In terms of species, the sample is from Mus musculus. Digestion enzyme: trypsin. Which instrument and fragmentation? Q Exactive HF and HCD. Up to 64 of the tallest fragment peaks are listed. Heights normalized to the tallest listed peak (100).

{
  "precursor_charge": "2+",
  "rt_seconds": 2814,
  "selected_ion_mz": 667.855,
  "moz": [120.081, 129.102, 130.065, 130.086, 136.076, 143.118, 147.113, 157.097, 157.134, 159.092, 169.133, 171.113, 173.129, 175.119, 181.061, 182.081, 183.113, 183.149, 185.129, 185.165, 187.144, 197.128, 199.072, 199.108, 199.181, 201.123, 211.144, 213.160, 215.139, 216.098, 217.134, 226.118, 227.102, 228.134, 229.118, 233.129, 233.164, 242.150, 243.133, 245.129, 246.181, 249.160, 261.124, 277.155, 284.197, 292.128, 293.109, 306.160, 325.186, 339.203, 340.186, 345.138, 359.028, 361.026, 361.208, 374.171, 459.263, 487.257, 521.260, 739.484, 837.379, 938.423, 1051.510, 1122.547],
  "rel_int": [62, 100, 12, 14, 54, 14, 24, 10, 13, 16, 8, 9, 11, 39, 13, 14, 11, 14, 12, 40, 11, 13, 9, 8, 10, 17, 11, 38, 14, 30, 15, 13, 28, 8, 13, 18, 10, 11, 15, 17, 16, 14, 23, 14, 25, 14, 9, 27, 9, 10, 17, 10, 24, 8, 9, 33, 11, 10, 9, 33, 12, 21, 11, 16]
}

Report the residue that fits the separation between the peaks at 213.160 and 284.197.
The gap comes to 71.037. The residue that fits is alanine (A), residue mass 71.037.

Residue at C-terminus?
R = arginine.

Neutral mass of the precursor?
A neutral mass of 1333.695 Da follows from (m/z − 1.00728) × 2.

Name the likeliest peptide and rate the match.
VLALTSSLEDMR
How sure: 0.99
Lower-ranked matches: none

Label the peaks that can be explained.
y1 = 175.119, y2 = 306.160, y7 = 837.379, y8 = 938.423, y9 = 1051.510, y10 = 1122.547, b2 = 213.160, b3 = 284.197, a2 = 185.165

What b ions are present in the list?
b2 and b3.

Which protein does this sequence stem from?
C-1-tetrahydrofolate synthase, cytoplasmic (Mthfd1, Q922D8), residues 572 to 583.

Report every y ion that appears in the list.
y1, y2, y7, y8, y9 and y10.